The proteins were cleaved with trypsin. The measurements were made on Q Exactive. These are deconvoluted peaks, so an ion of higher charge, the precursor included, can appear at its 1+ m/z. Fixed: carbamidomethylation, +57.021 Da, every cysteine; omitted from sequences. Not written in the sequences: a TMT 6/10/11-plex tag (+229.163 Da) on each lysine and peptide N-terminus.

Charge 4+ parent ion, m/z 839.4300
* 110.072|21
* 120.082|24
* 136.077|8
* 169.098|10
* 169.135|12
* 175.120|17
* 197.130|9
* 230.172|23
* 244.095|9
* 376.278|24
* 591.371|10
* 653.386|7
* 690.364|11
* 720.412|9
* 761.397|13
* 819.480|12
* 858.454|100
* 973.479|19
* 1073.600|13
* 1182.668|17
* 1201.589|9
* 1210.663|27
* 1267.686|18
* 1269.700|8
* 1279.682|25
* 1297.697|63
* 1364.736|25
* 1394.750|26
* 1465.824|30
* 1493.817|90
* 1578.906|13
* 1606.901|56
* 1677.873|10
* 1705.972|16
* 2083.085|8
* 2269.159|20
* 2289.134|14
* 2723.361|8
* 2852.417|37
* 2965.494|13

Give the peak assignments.
y8	858.454
b12	1493.817
b10	1297.697
b13	1606.901
a12	1465.824
b9	1210.663
b11	1394.750
b10-H2O	1279.682
Imm-F	120.082
cleaved tag	230.172
Imm-H	110.072
b19	2269.159
y9	973.479
y1	175.120
a9	1182.668
b14	1705.972
b8	1073.600
y7	761.397
a13	1578.906
internal PV-CO	169.135
y6	690.364
precursor^2	1677.873
internal PA	169.098
internal PV	197.130
y11	1201.589
b17	2083.085
a10	1269.700

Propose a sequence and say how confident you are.
#1 RVTMELGGHSPVLVFDDADIDPAAEMLAR 99%

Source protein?
NAD-dependent succinate-semialdehyde dehydrogenase (gabD4, Q0JZI5), residues 245 to 273.

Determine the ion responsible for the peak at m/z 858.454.
For m/z 858.454, the assignment is y8: the last 8 residues (PAAEMLAR), charge 1+.

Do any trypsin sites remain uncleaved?
Cleavage was missed after R1, for a total of 1.

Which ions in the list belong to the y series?
y1, y6, y7, y8, y9 and y11.